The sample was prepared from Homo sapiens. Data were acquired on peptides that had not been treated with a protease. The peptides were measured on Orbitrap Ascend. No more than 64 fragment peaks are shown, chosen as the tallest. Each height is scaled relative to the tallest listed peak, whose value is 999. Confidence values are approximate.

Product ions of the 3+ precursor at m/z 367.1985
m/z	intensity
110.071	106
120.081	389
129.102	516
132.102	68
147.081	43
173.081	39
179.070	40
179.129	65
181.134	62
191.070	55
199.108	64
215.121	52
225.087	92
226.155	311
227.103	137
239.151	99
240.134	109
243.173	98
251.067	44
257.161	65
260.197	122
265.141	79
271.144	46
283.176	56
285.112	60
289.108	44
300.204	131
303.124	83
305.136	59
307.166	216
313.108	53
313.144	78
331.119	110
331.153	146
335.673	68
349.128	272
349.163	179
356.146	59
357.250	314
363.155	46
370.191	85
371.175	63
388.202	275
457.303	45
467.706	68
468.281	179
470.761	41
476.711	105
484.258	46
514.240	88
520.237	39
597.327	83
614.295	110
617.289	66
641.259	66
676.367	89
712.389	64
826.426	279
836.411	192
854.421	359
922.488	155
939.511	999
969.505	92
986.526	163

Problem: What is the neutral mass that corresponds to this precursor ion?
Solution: From (m/z − 1.00728) × 3 we get 1098.574 Da.

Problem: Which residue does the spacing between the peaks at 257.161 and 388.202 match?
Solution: The gap amounts to 131.041; the matching residue is methionine (M) at residue mass 131.040.

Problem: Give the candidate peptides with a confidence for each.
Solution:
* KQMPEEPKL: high

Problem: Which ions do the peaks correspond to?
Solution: b2-H2O++ at 120.081, y3 at 357.250, b3 at 388.202, y4-H2O at 468.281, y2 at 260.197, b5 at 614.295, b2-NH3 at 240.134, b2-H2O at 239.151, y2-NH3 at 243.173, b3-H2O at 370.191, y5-H2O at 597.327, y1 at 132.102, b2 at 257.161, y3++ at 179.129, y6 at 712.389, b3-NH3 at 371.175, int(PEE) at 356.146